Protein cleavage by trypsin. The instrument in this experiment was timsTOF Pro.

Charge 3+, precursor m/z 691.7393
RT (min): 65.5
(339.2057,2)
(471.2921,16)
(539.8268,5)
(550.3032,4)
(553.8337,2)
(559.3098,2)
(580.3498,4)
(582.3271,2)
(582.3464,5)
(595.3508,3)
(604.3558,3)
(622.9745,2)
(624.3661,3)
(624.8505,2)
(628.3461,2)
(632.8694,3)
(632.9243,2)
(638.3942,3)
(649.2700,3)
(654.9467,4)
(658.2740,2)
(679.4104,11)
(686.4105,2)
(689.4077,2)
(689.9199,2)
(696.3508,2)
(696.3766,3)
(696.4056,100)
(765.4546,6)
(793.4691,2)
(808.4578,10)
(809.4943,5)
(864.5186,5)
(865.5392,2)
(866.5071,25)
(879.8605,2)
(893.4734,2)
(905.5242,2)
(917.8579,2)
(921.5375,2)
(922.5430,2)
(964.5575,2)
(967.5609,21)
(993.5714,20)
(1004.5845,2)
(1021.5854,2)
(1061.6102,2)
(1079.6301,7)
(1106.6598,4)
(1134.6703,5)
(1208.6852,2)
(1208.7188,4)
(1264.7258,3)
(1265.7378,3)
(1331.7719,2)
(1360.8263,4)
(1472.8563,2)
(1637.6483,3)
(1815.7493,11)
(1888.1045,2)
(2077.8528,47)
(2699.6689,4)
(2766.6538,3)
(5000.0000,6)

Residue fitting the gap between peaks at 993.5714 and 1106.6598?
The peaks are 113.0884 apart, matching leucine or isoleucine (L/I) with residue mass 113.0841.

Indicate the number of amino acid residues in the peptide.
Length: 19 residues.

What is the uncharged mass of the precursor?
2072.196 Da, the result of (m/z minus 1.00728) times 3.

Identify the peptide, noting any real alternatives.
GKPLQLQVEITGLPQPQVK
Estimated probability: 0.99
Also possible: none

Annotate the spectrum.
y4 (471.2921) | b10 2+ (553.8337) | y5-NH3 (582.3271) | b11-H2O 2+ (595.3508) | b11 2+ (604.3558) | b12 2+ (632.8694) | internal PLQLQV (679.4104) | b13 2+ (689.4077) | y6 (696.4056) | b7 (765.4546) | y7 (809.4943) | b8 (864.5186) | y8 (866.5071) | b17-H2O 2+ (905.5242) | y9 (967.5609) | b9 (993.5714) | b10 (1106.6598) | b12 (1264.7258) | b12 13C (1265.7378) | y17 (1888.1045)